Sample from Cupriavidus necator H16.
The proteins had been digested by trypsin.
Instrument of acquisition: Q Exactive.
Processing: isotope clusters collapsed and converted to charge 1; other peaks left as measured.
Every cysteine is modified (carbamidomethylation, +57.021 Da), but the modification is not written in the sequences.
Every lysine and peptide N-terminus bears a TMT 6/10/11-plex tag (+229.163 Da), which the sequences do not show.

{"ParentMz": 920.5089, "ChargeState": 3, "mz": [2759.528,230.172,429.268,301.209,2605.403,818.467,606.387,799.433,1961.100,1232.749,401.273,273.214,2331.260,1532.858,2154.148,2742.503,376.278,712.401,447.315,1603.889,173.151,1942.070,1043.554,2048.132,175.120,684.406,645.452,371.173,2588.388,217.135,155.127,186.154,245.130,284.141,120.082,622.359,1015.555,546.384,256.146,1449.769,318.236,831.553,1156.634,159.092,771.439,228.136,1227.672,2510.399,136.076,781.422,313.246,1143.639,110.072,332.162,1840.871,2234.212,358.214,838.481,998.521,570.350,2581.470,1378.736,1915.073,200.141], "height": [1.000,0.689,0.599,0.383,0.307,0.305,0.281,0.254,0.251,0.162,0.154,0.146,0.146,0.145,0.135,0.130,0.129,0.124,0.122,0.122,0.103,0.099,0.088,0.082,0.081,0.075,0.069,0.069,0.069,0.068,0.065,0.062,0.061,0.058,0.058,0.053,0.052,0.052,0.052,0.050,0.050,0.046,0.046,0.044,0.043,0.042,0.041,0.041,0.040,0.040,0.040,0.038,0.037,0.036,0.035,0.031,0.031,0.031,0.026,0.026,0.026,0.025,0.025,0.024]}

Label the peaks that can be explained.
y3 606.387
y5 818.467
y7 1232.749
y10 1532.858
y11 1603.889
y14 1961.100
y15 2048.132
y16 2234.212
y17 2331.260
b1 301.209
b2 429.268
b4 712.401
b5 799.433
b7 1043.554
b8 1156.634
b9 1227.672
b14 1942.070
b16 2154.148
y15-H2O 2+ 1015.555
b5-H2O 781.422
a1 273.214
a2 401.273
a4 684.406
a5 771.439
prec 2759.528
internal PF-CO 217.135
internal PF 245.130
internal PW-CO 256.146
internal PW 284.141
internal SPF 332.162
internal PFI 358.214
internal PWS 371.173
internal KPD 570.350
immonium F 120.082
immonium W 159.092
whole tag 230.172

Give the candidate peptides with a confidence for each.
AQPWSPFIAGNEGKPDKVM
Conf.: confident, 99%
Competing matches: none found

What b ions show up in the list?
b1, b2, b4, b5, b7, b8, b9, b14 and b16.